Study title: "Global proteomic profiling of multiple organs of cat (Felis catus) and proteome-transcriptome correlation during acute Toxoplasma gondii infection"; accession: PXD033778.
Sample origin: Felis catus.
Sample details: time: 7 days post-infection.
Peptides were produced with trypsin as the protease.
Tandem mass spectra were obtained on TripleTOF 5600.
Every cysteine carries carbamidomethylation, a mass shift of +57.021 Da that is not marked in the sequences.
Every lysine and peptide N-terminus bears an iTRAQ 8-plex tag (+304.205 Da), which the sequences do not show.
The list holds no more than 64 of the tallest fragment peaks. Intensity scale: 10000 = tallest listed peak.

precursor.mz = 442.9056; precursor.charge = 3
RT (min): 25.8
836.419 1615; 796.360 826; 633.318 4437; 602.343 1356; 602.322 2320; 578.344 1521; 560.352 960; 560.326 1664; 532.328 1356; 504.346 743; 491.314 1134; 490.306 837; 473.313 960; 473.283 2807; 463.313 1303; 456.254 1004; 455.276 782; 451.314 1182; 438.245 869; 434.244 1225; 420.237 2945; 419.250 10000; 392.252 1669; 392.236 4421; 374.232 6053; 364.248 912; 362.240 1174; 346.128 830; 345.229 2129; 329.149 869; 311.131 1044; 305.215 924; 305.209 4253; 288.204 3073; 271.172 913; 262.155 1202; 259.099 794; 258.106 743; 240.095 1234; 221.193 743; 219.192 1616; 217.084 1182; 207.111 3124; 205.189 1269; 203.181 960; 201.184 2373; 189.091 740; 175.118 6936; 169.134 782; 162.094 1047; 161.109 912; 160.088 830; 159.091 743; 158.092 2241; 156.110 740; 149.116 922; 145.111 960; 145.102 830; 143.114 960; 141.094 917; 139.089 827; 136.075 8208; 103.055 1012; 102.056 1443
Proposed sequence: SVSFEQAVR (confidence 0.99)
Formula: C51[13C]7H95N16[15N]O18
Monoisotopic mass: 1325.7246 Da
Error: -22.3 ppm
Share of listed intensity explained: 25%
Cleavages seen: 7 of 8
From protein: KRR1 small subunit processome component (KRR1, A0ABI7WUQ8)
Position in protein: 126-134
Species: Felis catus
Measured neutral mass: 1325.695 Da
Peak identities: 175.12 = y1, 345.23 = y3, 473.28 = y4, 602.32 = y5, 836.42 = y7, 392.25 = b1, 491.31 = b2, 578.34 = b3, 158.09 = y1-NH3, 456.25 = y4-NH3, 560.33 = b3-H2O, 364.25 = a1, 463.31 = a2, 102.06 = imm E, 305.22 = tag ion